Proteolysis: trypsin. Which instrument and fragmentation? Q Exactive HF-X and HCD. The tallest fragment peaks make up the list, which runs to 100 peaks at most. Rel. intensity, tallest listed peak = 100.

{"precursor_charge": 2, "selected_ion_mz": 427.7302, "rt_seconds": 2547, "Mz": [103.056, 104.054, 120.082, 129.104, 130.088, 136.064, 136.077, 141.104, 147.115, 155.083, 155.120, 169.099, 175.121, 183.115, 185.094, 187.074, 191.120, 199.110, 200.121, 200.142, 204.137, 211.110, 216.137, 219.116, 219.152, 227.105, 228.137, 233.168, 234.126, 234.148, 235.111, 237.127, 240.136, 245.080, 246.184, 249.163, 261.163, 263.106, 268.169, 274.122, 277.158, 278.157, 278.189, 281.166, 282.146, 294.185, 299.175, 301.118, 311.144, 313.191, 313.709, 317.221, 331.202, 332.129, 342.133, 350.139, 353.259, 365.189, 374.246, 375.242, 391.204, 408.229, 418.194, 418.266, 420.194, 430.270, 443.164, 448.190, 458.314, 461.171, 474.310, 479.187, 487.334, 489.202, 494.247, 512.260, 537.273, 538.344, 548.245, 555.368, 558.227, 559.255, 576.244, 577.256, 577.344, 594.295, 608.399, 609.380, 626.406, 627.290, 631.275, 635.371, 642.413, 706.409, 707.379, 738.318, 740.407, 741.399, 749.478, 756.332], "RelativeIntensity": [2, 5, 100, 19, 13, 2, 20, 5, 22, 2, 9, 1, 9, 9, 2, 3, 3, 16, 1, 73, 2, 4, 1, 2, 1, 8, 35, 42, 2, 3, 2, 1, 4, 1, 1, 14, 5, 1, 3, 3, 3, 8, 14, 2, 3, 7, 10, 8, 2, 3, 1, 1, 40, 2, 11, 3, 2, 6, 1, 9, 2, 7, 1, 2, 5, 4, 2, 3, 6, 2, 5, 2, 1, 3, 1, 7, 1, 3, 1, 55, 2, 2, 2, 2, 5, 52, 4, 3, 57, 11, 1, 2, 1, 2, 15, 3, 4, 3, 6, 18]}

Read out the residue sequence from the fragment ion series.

Neutral precursor mass: 853.446 Da, from m/z 427.7302 at charge 2+.

y fragments, read from the C-terminus, starting with one water and one proton (19.018):
y1 147.115: +128.097 = K
y2 294.185: +147.070 = F
y3 408.229: +114.044 = N
y4 537.273: +129.044 = E
y5 594.295: +57.022 = G
y6 707.379: +113.084 = L/I
From the last y ion to the whole peptide (MH+): 147.07 = F

Matched to FLGENFK, 853.433 Da calc. The masses do not tell L from I, so that choice is not read from the ladders.

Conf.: high
Explained peaks: 120.082 = imm(F); 129.104 = y1-H2O; 130.088 = y1-NH3; 147.115 = y1; 233.168 = a2; 261.163 = b2; 277.158 = y2-NH3; 294.185 = y2; 301.118 = internal GEN; 391.204 = y3-NH3; 408.229 = y3; 448.190 = internal GENF; 537.273 = y4; 594.295 = y5; 707.379 = y6
Probably mixed in: NIAPGLIR (2+), giving 175.121 = y1; 228.137 = b2; 299.175 = b3; 458.314 = y4; 555.368 = y5; 626.406 = y6